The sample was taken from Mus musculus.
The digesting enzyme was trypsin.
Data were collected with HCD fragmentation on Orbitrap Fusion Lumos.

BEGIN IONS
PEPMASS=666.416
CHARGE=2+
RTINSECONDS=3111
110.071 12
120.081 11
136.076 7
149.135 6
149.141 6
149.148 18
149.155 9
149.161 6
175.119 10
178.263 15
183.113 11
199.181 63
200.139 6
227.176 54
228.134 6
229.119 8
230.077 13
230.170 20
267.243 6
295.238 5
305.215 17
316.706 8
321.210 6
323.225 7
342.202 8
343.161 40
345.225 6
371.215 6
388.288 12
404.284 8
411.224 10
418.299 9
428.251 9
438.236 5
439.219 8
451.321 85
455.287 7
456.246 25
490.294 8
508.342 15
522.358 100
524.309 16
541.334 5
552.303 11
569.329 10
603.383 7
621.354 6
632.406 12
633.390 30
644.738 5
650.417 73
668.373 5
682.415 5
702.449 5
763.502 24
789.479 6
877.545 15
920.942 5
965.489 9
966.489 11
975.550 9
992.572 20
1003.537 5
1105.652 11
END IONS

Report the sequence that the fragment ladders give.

The precursor has m/z 666.416 and charge 2+, which gives a neutral mass of 1330.817 Da.

Stepping through the y ions from the C-terminus, beginning from water plus a proton (19.018):
y1 451.321: +432.303 = K(+304.21)
y2 522.358: +71.037 = A
y3 650.417: +128.059 = Q
y4 763.502: +113.085 = L/I
y5 877.545: +114.043 = N
y6 992.572: +115.027 = D
y7 1105.652: +113.080 = L/I
Difference between MH+ and the last y ion: 226.17 = a gap consistent with L/I + L/I

Stepping through the b ions from the N-terminus, beginning from a proton (1.007):
b2 227.176: +226.169 = a gap consistent with L/I + L/I
b4 455.287: +228.111 = tentatively D + L/I, or E + V, or M + P, order unknown
b5 569.329: +114.042 = N
b6 682.415: +113.086 = L/I
Subtract the last b ion from the whole peptide (MH+, less water): 631.40 = residues not identified by this step

These steps get as far as <226.169>LDNLQAK(+304.21), leaving the gaps open. Leu and Ile weigh the same, so both are written L.

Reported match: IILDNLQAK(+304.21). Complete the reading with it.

Gap 226.169 -> II (226.168)
Whole peptide: calculated 1330.814 Da, measured 1330.817.

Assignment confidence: 99%
What each peak is:
522.358,y2
451.321,y1
650.417,y3
199.181,a2
227.176,b2
343.161,int LDN
633.390,y3-NH3
456.246,int ILDN
763.502,y4
992.572,y6
305.215,tag ion
877.545,y5
230.077,int DN
632.406,y3-H2O
1105.652,y7
552.303,b5-NH3
569.329,b5
975.550,y6-NH3
229.119,int LD
342.202,int ILD
455.287,b4
200.139,int NL-CO
228.134,int NL
541.334,a5
682.415,b6